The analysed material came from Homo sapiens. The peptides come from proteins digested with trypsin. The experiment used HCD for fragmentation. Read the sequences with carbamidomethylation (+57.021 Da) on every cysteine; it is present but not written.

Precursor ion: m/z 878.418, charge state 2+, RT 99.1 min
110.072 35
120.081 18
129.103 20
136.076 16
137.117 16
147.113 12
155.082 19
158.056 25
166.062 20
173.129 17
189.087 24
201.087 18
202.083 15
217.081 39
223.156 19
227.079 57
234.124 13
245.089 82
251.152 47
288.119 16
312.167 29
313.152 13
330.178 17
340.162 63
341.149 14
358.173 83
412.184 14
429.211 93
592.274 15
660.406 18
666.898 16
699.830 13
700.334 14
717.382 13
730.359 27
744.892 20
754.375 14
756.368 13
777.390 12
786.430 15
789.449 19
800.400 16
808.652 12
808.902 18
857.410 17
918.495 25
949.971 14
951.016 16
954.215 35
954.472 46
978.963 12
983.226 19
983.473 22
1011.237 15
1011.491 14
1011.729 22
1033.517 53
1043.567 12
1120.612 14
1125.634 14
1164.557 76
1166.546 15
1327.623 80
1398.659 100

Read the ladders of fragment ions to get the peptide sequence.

For the precursor at m/z 878.418 in charge state 2+, the neutral mass is 1754.821 Da.

y series | from C-terminus | start H2O + H+ (19.018):
y1 147.113: +128.095 = K
y? 660.406: +513.293 = a gap of unknown composition
y? 789.449: +129.043 = E
y? 918.495: +129.046 = E
y? 1033.517: +115.022 = D
y? 1164.557: +131.040 = M
y? 1327.623: +163.066 = Y
y? 1398.659: +71.036 = A
From: last y ion; to: whole peptide (MH+); difference: 357.17 = a gap of unknown composition

Here is the b series, read from the N-terminus and starting from a proton (1.007):
b1 158.056: +157.049 = N with the terminal +43.01
b2 245.089: +87.033 = S
b3 358.173: +113.084 = L/I
b4 429.211: +71.038 = A
b5 592.274: +163.063 = Y

From these steps alone: [Carbamyl]-NSLAYMDEE<513.293>K. L = Leu or Ile.

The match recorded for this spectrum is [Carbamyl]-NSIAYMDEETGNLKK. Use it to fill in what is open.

- TGNLK: calculated 513.291, observed 513.293
The peptide's calculated mass is 1754.815 Da.

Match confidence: 0.99
Peak identities: y1-H2O+ at 129.103, imm(Y) at 136.076, y1+ at 147.113, b1+ at 158.056, b2-H2O+ at 227.079, b2+ at 245.089, int(ETG) at 288.119, a3+ at 330.178, b3-H2O+ at 340.162, b3-NH3+ at 341.149, b3+ at 358.173, b4-NH3+ at 412.184, b4+ at 429.211, b5+ at 592.274, y6+ at 660.406, y12++ at 699.830, y12++ M+1 at 700.334, y7+ at 789.449, y8+ at 918.495, y9+ at 1033.517, y10+ at 1164.557, y11+ at 1327.623, y12+ at 1398.659